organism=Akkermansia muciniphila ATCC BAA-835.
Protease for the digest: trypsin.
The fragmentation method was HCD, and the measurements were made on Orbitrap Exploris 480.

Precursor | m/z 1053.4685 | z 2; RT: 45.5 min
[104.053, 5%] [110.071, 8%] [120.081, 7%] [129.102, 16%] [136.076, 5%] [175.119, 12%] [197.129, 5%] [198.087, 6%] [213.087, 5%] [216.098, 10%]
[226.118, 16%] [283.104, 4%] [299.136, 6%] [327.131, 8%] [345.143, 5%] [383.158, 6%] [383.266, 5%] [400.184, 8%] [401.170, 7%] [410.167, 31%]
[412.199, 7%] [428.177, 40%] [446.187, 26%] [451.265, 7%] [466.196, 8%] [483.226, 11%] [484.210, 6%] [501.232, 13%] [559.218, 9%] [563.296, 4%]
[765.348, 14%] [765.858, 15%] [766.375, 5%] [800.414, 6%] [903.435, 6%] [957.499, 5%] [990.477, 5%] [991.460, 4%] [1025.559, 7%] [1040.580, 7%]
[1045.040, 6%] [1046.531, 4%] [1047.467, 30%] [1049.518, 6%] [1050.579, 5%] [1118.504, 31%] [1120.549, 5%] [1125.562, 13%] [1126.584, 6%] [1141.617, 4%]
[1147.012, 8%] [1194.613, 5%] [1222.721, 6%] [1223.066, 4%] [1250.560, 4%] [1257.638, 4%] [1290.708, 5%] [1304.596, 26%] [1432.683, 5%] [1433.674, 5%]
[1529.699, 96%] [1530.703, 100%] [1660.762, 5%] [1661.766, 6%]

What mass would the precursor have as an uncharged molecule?
2104.922 Da, from (m/z − 1.00728) × 2.

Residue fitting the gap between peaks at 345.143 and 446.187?
Spacing 101.044 -> threonine (T), residue mass 101.048.

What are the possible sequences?
1) ETNTMPQWAGSCWYYLR [confident, 99%]

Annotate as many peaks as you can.
Imm-M 104.053 | Imm-Y 136.076 | y1 175.119 | int(TN-H2O) 198.087 | b2-H2O 213.087 | int(TN) 216.098 | int(PQ) 226.118 | b3-H2O 327.131 | b3 345.143 | int(PQW) 412.199 | b4-H2O 428.177 | b4 446.187 | y3 451.265 | b5-H2O 559.218 | y12++ 765.348 | y5 800.414 | y6 903.435 | y8 1047.467 | y9 1118.504 | y10 1304.596 | y12 1529.699 | y12 M+1 1530.703 | y13 1660.762 | y13 M+1 1661.766

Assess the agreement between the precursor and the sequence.
Theory gives m/z 1053.4640; the error is then +4.2 ppm.

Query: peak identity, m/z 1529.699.
m/z 1529.699 is y12: the last 12 residues (PQWAGSCWYYLR), charge 1+.

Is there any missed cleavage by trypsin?
No missed cleavages.